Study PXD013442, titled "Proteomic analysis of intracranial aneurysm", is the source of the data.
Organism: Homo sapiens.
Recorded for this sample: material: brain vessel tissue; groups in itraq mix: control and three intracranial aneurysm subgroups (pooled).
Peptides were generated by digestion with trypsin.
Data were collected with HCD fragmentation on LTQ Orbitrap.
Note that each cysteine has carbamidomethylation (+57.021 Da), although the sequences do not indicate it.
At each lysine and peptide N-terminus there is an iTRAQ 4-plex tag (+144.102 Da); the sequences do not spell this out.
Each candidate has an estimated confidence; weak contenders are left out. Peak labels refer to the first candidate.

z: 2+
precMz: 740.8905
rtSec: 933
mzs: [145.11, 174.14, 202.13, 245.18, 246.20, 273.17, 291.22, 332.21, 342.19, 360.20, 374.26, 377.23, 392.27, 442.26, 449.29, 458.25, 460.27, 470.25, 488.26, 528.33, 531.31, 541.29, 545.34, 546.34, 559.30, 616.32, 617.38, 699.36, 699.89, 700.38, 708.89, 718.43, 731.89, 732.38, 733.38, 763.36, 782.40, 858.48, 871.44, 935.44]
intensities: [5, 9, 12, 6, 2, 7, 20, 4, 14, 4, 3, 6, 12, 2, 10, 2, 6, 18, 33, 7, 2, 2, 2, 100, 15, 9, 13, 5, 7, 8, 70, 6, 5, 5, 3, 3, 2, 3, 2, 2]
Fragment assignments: 291.22 [y1], 392.27 [y2], 449.29 [y3], 546.34 [y4], 617.38 [y5], 718.43 [y6], 202.13 [b1], 273.17 [b2], 360.20 [b3], 488.26 [b4], 559.30 [b5], 616.32 [b6], 763.36 [b7], 935.44 [b9], 374.26 [y2-H2O], 528.33 [y4-H2O], 858.48 [y8-CH4SO], 342.19 [b3-H2O], 470.25 [b4-H2O], 541.29 [b5-H2O], 699.36 [b7-CH4SO], 871.44 [b9-CH4SO], 174.14 [a1], 245.18 [a2], 332.21 [a3], 460.27 [a4], 531.31 [a5], 708.89 [parent-CH4SO++], 731.89 [parent-H2O++], 732.38 [parent-NH3++]
Top candidate: GASQAGM[Oxidation]TAPGTK
Reliability: 99%
Modified residues: oxidation on M7 | Chemical formula: C55[13C]6H105N17[15N]2O21S | Calculated monoisotopic mass: 1479.7595 Da | Error: +4.7 ppm | Share of listed intensity explained: 91% | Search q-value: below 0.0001 | Neutral mass: 1479.766 Da | Residues whose order the peaks leave open: none